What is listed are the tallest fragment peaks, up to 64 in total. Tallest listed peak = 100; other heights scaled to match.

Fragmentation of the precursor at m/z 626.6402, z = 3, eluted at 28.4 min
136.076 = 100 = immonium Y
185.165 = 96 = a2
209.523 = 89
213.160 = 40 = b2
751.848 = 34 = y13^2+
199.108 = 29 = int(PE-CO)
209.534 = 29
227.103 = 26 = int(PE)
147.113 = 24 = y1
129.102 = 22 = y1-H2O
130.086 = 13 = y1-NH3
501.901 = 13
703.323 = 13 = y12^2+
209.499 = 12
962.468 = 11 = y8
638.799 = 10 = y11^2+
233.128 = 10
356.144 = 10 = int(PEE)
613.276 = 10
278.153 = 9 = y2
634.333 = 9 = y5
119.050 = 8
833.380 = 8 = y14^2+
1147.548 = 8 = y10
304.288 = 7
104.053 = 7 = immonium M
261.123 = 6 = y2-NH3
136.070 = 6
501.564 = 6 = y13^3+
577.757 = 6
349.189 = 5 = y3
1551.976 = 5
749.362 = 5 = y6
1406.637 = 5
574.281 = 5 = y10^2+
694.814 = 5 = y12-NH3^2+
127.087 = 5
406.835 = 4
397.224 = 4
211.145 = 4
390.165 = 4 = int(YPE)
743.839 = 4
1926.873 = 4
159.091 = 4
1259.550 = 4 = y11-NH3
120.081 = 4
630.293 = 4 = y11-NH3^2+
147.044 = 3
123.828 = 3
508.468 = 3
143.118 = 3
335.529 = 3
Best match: LVYPEEGQNVDREAMK
Est. probability: 99%
Mods: none | Molecular formula: C80H128N22O28S | Error: -0.1 ppm | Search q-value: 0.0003 | Observed mass: 1876.899 Da

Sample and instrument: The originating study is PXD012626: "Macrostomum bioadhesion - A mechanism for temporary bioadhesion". Organism: Macrostomum lignano. Conditions of this sample: strain: DV1. Protease: trypsin. The fragmentation method was HCD, and the measurements were made on Q Exactive.